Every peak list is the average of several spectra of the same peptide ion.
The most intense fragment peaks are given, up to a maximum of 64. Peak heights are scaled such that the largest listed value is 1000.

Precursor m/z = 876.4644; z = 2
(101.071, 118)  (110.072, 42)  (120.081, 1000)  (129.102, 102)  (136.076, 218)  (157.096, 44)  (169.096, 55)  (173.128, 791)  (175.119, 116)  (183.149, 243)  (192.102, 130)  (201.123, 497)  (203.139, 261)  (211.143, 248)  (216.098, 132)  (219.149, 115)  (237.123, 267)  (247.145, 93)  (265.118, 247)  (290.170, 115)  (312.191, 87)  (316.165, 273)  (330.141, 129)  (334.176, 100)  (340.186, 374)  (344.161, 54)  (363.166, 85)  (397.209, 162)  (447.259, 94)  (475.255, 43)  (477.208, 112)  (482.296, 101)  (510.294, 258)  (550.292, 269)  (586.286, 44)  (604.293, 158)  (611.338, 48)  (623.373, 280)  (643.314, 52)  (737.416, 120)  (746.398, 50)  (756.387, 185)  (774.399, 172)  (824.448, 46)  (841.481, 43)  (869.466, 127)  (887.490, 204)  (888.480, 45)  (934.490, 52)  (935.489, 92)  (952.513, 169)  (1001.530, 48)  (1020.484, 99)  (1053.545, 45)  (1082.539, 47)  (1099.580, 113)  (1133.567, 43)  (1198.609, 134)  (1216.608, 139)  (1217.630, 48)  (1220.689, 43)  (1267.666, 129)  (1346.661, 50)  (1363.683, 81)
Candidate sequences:
1. YTPLEGLINSQFVSIA 0.99
Modifications: none
Calculated mass: 1750.9142 Da
Explained intensity: 56%
Protein match: Iron-sulfur cluster assembly protein SufD (sufD, P77689)
Protein positions: 51-66
Protein's organism: Escherichia coli
Order not shown by the fragments: Y1-T2, P3-L4, G6-L7, S10-Q11, I15-A16
Matched peaks:
(101.071, 118)(Q immonium)  (110.072, 42)(?)  (120.081, 1000)(F immonium)  (129.102, 102)(?)  (136.076, 218)(Y immonium)  (157.096, 44)(?)  (169.096, 55)(?)  (173.128, 791)(?)  (175.119, 116)(?)  (183.149, 243)(?)  (192.102, 130)(?)  (201.123, 497)(?)  (203.139, 261)(y2)  (211.143, 248)(?)  (216.098, 132)(?)  (219.149, 115)(?)  (237.123, 267)(a2)  (247.145, 93)(?)  (265.118, 247)(b2)  (290.170, 115)(y3)  (312.191, 87)(TPL internal)  (316.165, 273)(?)  (330.141, 129)(NSQ internal)  (334.176, 100)(a3)  (340.186, 374)(PLE internal)  (344.161, 54)(b3-H2O)  (363.166, 85)(SQF internal)  (397.209, 162)(PLEG internal)  (447.259, 94)(a4)  (475.255, 43)(b4)  (477.208, 112)(NSQF internal)  (482.296, 101)(?)  (510.294, 258)(PLEGL internal)  (550.292, 269)(?)  (586.286, 44)(b5-H2O)  (604.293, 158)(b5)  (611.338, 48)(?)  (623.373, 280)(PLEGLI internal)  (643.314, 52)(b6-H2O)  (737.416, 120)(?)  (746.398, 50)(a7)  (756.387, 185)(b7-H2O)  (774.399, 172)(b7)  (824.448, 46)(?)  (841.481, 43)(?)  (869.466, 127)(b8-H2O)  (887.490, 204)(b8)  (888.480, 45)(b8 iso1)  (934.490, 52)(?)  (935.489, 92)(?)  (952.513, 169)(?)  (1001.530, 48)(b9)  (1020.484, 99)(?)  (1053.545, 45)(?)  (1082.539, 47)(?)  (1099.580, 113)(?)  (1133.567, 43)(?)  (1198.609, 134)(b11-H2O)  (1216.608, 139)(b11)  (1217.630, 48)(b11 iso1)  (1220.689, 43)(?)  (1267.666, 129)(?)  (1346.661, 50)(b12-NH3)  (1363.683, 81)(b12)

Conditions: Derived from Escherichia coli. Fragmentation by HCD.